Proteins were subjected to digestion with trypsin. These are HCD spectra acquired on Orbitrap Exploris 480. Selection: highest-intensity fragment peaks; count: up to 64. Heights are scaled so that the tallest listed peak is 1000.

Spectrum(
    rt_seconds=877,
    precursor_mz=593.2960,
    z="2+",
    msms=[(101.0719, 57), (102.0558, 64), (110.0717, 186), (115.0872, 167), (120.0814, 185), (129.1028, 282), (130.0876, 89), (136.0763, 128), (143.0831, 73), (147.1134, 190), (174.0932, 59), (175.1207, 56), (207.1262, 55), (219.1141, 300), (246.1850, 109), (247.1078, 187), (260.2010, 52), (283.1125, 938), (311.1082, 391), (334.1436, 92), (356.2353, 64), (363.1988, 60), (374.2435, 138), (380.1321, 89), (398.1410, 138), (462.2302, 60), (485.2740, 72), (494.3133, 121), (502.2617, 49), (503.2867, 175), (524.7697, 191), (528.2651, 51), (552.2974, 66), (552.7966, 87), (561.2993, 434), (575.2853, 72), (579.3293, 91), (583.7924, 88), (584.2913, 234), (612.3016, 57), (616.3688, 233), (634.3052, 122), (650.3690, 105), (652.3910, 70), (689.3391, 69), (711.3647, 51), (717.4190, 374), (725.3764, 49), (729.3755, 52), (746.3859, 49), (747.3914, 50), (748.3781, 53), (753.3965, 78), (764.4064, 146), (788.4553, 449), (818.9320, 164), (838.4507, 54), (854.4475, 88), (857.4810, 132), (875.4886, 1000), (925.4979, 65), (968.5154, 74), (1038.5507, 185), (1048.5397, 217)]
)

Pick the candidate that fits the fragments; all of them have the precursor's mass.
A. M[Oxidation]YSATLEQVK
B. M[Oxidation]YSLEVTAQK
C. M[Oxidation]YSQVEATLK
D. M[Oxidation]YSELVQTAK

M[Oxidation]YSATLEQVK, option A. b and y ions matched in the spectrum: 11 for A, 6 for B, 7 for C and 6 for D.

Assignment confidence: high
Fragment assignments:
101.0719	imm(Q)
102.0558	imm(E)
129.1028	y1-H2O
130.0876	y1-NH3
136.0763	imm(Y)
147.1134	y1
246.1850	y2
247.1078	b2-CH4SO
283.1125	a2
311.1082	b2
334.1436	b3-CH4SO
374.2435	y3
380.1321	b3-H2O
398.1410	b3
485.2740	y4-H2O
503.2867	y4
561.2993	p-CH4SO++
584.2913	p-H2O++
616.3688	y5
717.4190	y6
788.4553	y7
857.4810	y8-H2O
875.4886	y8
1038.5507	y9